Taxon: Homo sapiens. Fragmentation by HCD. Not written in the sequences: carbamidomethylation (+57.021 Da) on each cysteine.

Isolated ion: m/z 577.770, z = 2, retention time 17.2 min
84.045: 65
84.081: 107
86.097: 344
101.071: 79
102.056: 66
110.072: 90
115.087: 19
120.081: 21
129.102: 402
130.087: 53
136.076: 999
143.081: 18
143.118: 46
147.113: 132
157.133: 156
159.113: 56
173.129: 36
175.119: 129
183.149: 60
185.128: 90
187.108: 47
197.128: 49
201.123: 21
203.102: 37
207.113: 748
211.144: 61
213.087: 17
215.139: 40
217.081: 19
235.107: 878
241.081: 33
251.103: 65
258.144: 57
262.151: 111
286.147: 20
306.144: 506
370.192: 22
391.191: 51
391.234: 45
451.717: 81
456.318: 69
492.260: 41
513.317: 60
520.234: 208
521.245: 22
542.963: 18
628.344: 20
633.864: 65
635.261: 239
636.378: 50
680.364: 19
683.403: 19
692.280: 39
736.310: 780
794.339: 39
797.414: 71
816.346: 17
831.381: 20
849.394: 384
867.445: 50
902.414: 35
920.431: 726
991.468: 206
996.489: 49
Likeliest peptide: YAALTDEESR - high
Elemental formula: C48H75N13O20; Calculated monoisotopic mass: 1153.5251 Da; Protein match: Translocation protein SEC63 homolog (SEC63, Q9UGP8); Species: Homo sapiens; Precursor neutral mass: 1153.525 Da; Order not fixed by the main ion series: none
Marked peaks: y1 175.12 | y2 262.15 | y3 391.19 | y4 520.23 | y5 635.26 | y6 736.31 | y7 849.39 | y8 920.43 | y9 991.47 | b2 235.11 | b3 306.14 | y7-H2O 831.38 | y8-H2O 902.41 | y8-H2O++ 451.72 | a2 207.11 | internal AA-CO 115.09 | internal AA 143.08 | internal AL-CO 157.13 | internal AL 185.13 | internal LT-H2O 197.13 | internal LT 215.14 | internal TD 217.08 | Imm-E-H2O 84.05 | Imm-L/I 86.10 | Imm-E 102.06 | Imm-Y 136.08